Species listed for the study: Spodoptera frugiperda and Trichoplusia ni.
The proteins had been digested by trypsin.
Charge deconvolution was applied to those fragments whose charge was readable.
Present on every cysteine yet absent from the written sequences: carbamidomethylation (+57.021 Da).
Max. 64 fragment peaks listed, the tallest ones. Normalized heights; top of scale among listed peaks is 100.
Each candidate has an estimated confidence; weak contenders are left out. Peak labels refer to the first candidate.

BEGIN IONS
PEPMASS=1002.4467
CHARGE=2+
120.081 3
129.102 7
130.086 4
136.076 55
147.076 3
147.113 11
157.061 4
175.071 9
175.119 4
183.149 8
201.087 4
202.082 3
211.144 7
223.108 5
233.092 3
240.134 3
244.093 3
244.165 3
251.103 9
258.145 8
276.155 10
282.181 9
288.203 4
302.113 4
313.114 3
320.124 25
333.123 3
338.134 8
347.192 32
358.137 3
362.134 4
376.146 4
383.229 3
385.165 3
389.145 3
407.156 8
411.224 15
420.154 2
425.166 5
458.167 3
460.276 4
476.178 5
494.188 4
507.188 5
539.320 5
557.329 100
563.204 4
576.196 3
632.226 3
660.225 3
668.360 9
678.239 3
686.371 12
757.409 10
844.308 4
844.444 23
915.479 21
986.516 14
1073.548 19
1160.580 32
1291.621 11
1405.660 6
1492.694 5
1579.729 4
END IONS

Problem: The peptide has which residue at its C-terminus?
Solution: Residue: lysine (K).

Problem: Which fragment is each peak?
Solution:
- y1, 147.113
- y2, 276.155
- y3, 347.192
- y4, 460.276
- y5, 557.329
- y6, 686.371
- y7, 757.409
- y8, 844.444
- y9, 915.479
- y10, 986.516
- y11, 1073.548
- y12, 1160.580
- y13, 1291.621
- y14, 1405.660
- y15, 1492.694
- y16, 1579.729
- b2, 175.071
- b3, 338.134
- b4, 425.166
- b8, 844.308
- y1-H2O, 129.102
- y1-NH3, 130.086
- y2-H2O, 258.145
- y5-H2O, 539.320
- y6-H2O, 668.360
- b2-H2O, 157.061
- b3-H2O, 320.124
- b4-H2O, 407.156
- b5-H2O, 494.188
- a2, 147.076
- int PI-CO, 183.149
- int AE, 201.087
- int SN, 202.082
- int PI, 211.144
- int SY-CO, 223.108
- int SY-H2O, 233.092
- int SY, 251.103
- int PIA, 282.181
- int SNM, 333.123
- int SSSN, 376.146
- int AEPI, 411.224
- int SSNM, 420.154
- immonium Y, 136.076

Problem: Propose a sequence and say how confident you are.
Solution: SSYSSSNMSSAASAEPIAEK 99%